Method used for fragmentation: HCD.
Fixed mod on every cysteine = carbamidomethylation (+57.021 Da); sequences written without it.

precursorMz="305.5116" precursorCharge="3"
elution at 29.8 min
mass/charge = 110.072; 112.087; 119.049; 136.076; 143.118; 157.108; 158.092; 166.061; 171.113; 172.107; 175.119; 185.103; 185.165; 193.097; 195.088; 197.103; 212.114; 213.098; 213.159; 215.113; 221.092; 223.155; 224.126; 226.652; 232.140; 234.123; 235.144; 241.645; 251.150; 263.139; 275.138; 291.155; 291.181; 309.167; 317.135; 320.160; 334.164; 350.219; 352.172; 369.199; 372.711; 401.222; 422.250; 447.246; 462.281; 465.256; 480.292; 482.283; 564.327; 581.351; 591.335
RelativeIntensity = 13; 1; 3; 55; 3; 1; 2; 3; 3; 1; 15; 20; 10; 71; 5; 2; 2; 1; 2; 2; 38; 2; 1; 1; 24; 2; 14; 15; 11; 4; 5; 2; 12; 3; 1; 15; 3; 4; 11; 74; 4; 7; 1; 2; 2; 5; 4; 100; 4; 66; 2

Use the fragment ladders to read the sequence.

Neutral mass 913.513 Da (precursor m/z 305.5116, 3+).

y ions, from the C-terminus, starting at water plus a proton (19.018):
y1 175.119: +156.101 = R
y2 232.140: +57.021 = G
y3 369.199: +137.059 = H
y4 482.283: +113.084 = L/I
y5 581.351: +99.068 = V
Final y -> MH+: 333.17 = a gap, left open

These steps get as far as {333.17}VLHGR, leaving the gaps open. Mass does not tell L from I, so L stands for either.

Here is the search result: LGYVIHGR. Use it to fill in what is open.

333.17: LGY, 333.169 by calculation
Whole peptide: calculated 913.513 Da, measured 913.513.

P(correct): 0.99
Peak labels:
110.072  Imm-H
112.087  Imm-R-NH3
136.076  Imm-Y
143.118  a2+
157.108  y1-H2O+
158.092  y1-NH3+
171.113  b2+
175.119  y1+
185.103  y3++
185.165  VI-CO internal
193.097  GY-CO internal
195.088  HG internal
213.159  VI internal
215.113  y2-NH3+
221.092  GY internal
223.155  IH-CO internal
232.140  y2+
235.144  YV-CO internal
241.645  y4++
251.150  IH internal
263.139  YV internal
291.181  y5++
320.160  GYV internal
350.219  VIH internal
352.172  y3-NH3+
369.199  y3+
372.711  y6++
401.222  y7++
465.256  y4-NH3+
482.283  y4+
564.327  y5-NH3+
581.351  y5+